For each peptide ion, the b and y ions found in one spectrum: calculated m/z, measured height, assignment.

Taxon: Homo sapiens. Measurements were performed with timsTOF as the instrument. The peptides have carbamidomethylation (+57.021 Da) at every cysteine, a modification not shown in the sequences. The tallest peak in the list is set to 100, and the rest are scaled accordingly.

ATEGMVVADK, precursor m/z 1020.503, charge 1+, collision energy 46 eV
333.177 = 64 y3
359.156 = 34 b4
432.245 = 52 y4
531.314 = 58 y5
589.265 = 100 b6
688.333 = 27 b7
719.376 = 34 y7
759.371 = 65 b8

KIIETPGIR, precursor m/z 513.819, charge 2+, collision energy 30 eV
345.224 = 28 y3
355.270 = 33 b3
442.277 = 33 y4
484.313 = 23 b4
543.325 = 48 y5
585.361 = 20 b5
672.367 = 83 y6
785.452 = 100 y7
852.519 = 20 b8
898.536 = 36 y8

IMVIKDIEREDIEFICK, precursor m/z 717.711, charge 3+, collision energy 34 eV
245.132 = 41 b2
307.143 = 17 y2
344.200 = 27 b3
420.228 = 38 y3
457.284 = 21 b4
549.821 = 34 b9²⁺
585.379 = 13 b5
669.822 = 46 y10²⁺
671.855 = 39 b11²⁺
696.339 = 9 y5
700.406 = 35 b6
726.364 = 25 y11²⁺
783.877 = 30 y12²⁺
792.919 = 33 b13²⁺
809.423 = 8 y6
847.925 = 100 y13²⁺
866.453 = 33 b14²⁺
904.467 = 85 y14²⁺
922.995 = 23 b15²⁺
942.533 = 8 b8
954.001 = 63 y15²⁺
1019.521 = 24 y16²⁺

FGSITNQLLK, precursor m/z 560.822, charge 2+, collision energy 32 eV
205.097 = 25 b2
405.213 = 11 b4
506.261 = 9 b5
615.382 = 60 y5
716.430 = 100 y6
916.546 = 36 y8
973.568 = 22 y9

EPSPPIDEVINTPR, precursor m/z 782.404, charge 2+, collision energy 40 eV
272.172 = 38 y2
314.135 = 42 b3
373.219 = 55 y3
411.187 = 47 b4
487.262 = 68 y4
600.346 = 41 y5
621.324 = 36 b6
699.415 = 97 y6
828.457 = 100 y7
865.394 = 47 b8
943.484 = 18 y8
1056.568 = 22 y9
1153.621 = 32 y10
1250.674 = 27 y11
1337.706 = 27 y12

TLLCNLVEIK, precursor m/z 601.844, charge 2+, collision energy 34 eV
215.139 = 73 b2
260.197 = 56 y2
389.239 = 75 y3
488.308 = 100 y4
601.392 = 44 y5
602.297 = 71 b5
715.435 = 13 y6
875.466 = 83 y7
988.550 = 95 y8

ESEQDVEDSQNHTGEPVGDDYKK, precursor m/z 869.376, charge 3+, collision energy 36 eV
346.124 = 100 b3
461.237 = 70 y8²⁺
474.183 = 41 b4
589.210 = 43 b5
668.325 = 30 y5
673.323 = 37 y12²⁺
688.278 = 53 b6
725.346 = 25 y6
837.890 = 42 y15²⁺
895.403 = 87 y16²⁺
921.468 = 27 y8
932.348 = 32 b8
959.924 = 44 y17²⁺
1009.458 = 61 y18²⁺
1027.415 = 47 b19²⁺
1066.972 = 32 y19²⁺
1131.001 = 39 y20²⁺
1195.523 = 39 y21²⁺